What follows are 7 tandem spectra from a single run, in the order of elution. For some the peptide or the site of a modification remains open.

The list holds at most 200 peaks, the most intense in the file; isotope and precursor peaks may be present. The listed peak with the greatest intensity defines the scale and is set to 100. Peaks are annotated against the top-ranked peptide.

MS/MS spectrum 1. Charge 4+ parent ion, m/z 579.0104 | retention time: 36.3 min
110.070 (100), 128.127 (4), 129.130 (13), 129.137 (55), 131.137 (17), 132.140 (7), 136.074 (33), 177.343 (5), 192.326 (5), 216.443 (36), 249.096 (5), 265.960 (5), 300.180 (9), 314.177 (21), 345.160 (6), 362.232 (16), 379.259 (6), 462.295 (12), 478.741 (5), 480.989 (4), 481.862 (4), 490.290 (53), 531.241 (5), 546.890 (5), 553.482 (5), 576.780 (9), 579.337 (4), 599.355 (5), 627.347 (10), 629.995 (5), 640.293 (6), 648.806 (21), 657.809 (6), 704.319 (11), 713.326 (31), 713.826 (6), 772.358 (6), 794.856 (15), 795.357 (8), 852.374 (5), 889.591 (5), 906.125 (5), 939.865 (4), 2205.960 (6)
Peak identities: b1 +[+304.2071]-G 362.232, b2 +Q 490.290, b3 +H 627.347, b3^2+ 314.177, y7-98 772.358, y10-98^2+ 576.780, y12-98^2+ 648.806, y13-98^2+ 713.326, y14-98^2+ 794.856, a2 462.295, a3 599.355, imm. H 110.070, imm. Y 136.074, reporter ion 128.127, reporter ion 129.130, reporter ion 129.137, reporter ion 131.137, reporter ion 132.140, y13-98^2+ 13C 713.826, y14-98^2+ 13C 795.357
Assignment: [+304.2071]-GQHYEGSSHRQSQQGS[+79.9663]R
Match probability: 40%
Lower-ranked matches: [+304.2071]-GQHYEGSSHRQS[+79.9663]QQGSR (35%); [+304.2071]-GQHYEGSS[+79.9663]HRQSQQGSR (10%)
Too few site-determining ions to place the modification firmly.
Protein: Cornulin (CRNN, Q9UBG3) | Residues: 129-145 | Organism: Homo sapiens | Measured neutral mass: 2312.012 Da

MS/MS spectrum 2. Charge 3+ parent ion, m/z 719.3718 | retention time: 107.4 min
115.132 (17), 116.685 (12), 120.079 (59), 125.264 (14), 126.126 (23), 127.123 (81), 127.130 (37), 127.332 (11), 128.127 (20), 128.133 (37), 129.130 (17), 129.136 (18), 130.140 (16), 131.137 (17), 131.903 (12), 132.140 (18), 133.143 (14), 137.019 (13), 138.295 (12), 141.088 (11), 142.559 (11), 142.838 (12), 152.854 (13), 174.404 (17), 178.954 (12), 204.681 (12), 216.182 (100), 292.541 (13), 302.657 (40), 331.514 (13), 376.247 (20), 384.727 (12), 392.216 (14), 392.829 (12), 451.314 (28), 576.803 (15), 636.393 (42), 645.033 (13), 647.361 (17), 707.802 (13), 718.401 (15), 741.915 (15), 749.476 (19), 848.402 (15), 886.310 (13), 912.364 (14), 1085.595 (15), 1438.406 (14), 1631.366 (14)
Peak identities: y1 +K[+304.2071] 451.314, y3 +GQ 636.393, y4 +I 749.476, b1 +[+304.2071]-A 376.247, b4-98 647.361, imm. F 120.079, reporter ion 126.126, reporter ion 127.123, reporter ion 127.130, reporter ion 128.127, reporter ion 128.133, reporter ion 129.130, reporter ion 129.136, reporter ion 130.140, reporter ion 131.137, reporter ion 132.140, reporter ion 133.143
Assignment: [+304.2071]-ATS[+79.9663]TATSGFAGAIGQK[+304.2071]
Match probability: 30%
Lower-ranked matches: [+304.2071]-ATST[+79.9663]ATSGFAGAIGQK[+304.2071] (20%); [+304.2071]-ATSTAT[+79.9663]SGFAGAIGQK[+304.2071] (15%); [+304.2071]-AT[+79.9663]STATSGFAGAIGQK[+304.2071] (15%)
Too few site-determining ions to place the modification firmly.
Measured neutral mass: 2155.094 Da

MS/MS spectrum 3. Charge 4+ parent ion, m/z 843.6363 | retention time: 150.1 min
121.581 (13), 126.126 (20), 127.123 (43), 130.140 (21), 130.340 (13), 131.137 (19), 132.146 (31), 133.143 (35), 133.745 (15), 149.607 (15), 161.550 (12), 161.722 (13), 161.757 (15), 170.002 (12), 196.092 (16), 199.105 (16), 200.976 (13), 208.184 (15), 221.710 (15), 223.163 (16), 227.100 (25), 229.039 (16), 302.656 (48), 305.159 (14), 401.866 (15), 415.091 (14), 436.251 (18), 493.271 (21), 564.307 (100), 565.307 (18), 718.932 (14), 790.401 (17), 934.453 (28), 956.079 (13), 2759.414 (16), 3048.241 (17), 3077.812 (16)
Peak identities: b1 +[+304.2071]-M 436.251, b2 +G 493.271, b3 +A 564.307, b5 +PE 790.401, b7 +SG 934.453, reporter ion 126.126, reporter ion 127.123, reporter ion 130.140, reporter ion 131.137, reporter ion 132.146, reporter ion 133.143, b3 13C 565.307
Assignment: [+304.2071]-MGAPESGLAEYLFDK[+304.2071]HTLGDSDNES[+79.9663]
Match probability: 20%
Lower-ranked matches: [+304.2071]-MGAPESGLAEYLFDK[+304.2071]HTLGDS[+79.9663]DNES (20%); [+304.2071]-MGAPESGLAEYLFDK[+304.2071]HT[+79.9663]LGDSDNES (10%); [+304.2071]-MGAPESGLAEY[+79.9663]LFDK[+304.2071]HTLGDSDNES (5%)
Too few site-determining ions to place the modification firmly.
Measured neutral mass: 3370.516 Da

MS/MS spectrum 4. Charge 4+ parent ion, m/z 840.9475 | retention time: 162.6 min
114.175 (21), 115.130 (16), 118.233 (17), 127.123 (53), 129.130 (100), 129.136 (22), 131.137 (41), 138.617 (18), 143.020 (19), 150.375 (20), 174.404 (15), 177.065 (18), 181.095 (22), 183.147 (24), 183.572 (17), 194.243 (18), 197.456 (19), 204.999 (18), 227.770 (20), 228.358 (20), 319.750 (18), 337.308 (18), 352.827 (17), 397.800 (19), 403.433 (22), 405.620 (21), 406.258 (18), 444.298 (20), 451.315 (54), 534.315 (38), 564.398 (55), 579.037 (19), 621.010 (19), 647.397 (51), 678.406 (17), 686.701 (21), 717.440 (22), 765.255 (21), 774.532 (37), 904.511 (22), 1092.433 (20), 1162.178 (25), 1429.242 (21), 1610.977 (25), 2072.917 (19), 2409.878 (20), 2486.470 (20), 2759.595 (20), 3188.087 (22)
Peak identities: y1 +K[+304.2071] 451.315, y2 +L 564.398, y4 +PI 774.532, b1 +[+304.2071]-T 406.258, b2 +Q 534.315, b3 +L 647.397, b5 +WA 904.511, reporter ion 127.123, reporter ion 129.130, reporter ion 129.136, reporter ion 131.137
Assignment: [+304.2071]-TQLWAS[+79.9663]EPGTPPLPTSLPSQNPILK[+304.2071]
Match probability: 55%
Lower-ranked matches: [+304.2071]-TQLWASEPGT[+79.9663]PPLPTSLPSQNPILK[+304.2071] (20%)
Too few site-determining ions to place the modification firmly.
Measured neutral mass: 3359.761 Da

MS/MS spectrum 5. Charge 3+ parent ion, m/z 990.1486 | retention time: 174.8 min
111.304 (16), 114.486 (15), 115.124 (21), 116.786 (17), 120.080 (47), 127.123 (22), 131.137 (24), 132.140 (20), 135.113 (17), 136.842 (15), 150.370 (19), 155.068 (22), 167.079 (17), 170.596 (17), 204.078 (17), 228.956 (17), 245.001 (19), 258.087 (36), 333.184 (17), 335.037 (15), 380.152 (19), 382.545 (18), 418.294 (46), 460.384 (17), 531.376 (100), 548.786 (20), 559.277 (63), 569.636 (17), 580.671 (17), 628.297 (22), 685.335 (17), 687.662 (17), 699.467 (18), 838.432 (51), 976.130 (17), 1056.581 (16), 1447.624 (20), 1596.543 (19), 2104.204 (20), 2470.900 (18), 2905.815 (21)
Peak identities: y3 +ASR 333.184, y5 +PE 559.277, b1 +[+304.2071]-L 418.294, b2 +L 531.376, b4 +PA 699.467, y6-98 628.297, y8-98 838.432, internal PC[+57.0215] 258.087, imm. F 120.080, reporter ion 127.123, reporter ion 131.137, reporter ion 132.140
Assignment: [+304.2071]-LLPASFPC[+57.0215]IFGPGENQPLS[+79.9663]PEASR
Match probability: 90%
Chemical formula: C124[13C]7H204N31[15N]2O41PS | Monoisotopic mass: 2967.4526 Da | Protein: 5-oxoprolinase (OPLAH, O14841) | Residues: 401-424 | Organism: Homo sapiens | Measured neutral mass: 2967.424 Da

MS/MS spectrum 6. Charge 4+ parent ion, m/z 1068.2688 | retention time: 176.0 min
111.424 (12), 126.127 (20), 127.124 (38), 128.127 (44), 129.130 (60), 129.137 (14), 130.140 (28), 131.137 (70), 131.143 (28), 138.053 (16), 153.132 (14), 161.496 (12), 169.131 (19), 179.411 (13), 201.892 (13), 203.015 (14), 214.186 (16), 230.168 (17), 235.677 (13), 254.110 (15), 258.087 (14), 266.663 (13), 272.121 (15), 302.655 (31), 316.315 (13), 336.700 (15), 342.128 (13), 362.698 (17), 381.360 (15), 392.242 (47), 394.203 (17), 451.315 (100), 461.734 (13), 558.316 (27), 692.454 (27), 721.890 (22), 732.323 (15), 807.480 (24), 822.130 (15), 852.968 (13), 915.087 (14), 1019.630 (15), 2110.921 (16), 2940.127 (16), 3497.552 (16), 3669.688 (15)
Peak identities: y1 +K[+304.2071] 451.315, y3 +QL 692.454, y4 +D 807.480, y6 +VL 1019.630, b1 +[+304.2071]-S 392.242, b3-98 558.316, internal PSS-18 254.110, internal PSS 272.121, reporter ion 126.127, reporter ion 127.124, reporter ion 128.127, reporter ion 129.130, reporter ion 129.137, reporter ion 130.140, reporter ion 131.137, reporter ion 131.143
Assignment: [+304.2071]-SPS[+79.9663]PC[+57.0215]LSSQPSSPSTPPC[+57.0215]EM[+15.9949]LGPVGIEAVLDQLK[+304.2071]
Match probability: 45%
Measured neutral mass: 4269.046 Da

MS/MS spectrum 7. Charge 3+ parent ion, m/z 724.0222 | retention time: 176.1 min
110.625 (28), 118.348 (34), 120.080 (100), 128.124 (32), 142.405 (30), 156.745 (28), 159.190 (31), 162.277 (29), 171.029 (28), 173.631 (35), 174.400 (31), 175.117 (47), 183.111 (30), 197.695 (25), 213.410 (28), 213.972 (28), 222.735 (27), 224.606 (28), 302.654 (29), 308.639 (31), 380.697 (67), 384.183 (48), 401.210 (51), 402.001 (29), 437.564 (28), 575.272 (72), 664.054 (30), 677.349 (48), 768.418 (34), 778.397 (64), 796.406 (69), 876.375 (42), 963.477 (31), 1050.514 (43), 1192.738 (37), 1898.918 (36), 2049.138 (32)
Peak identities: y1 +R 175.117, y3 +PE 401.210, y5 +SS 575.272, y8 +IFQ 963.477, y9 +S 1050.514, y3-17 384.183, b5-98 796.406, b5-18 876.375, imm. F 120.080, reporter ion 128.124
Assignment: [+304.2071]-SFS[+79.9663]STLLSIFQSSPER
Match probability: 40%
Lower-ranked matches: [+304.2071]-S[+79.9663]FSSTLLSIFQSSPER (15%); [+304.2071]-S[+79.9663]FSSTLLSLFQSSPER (15%); [+304.2071]-SFSS[+79.9663]TLLSIFQSSPER (10%)
Measured neutral mass: 2169.045 Da

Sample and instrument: The sample under study is from Homo sapiens. Proteins were subjected to digestion with trypsin. The measurements used Q Exactive as the mass spectrometer and HCD for fragmentation.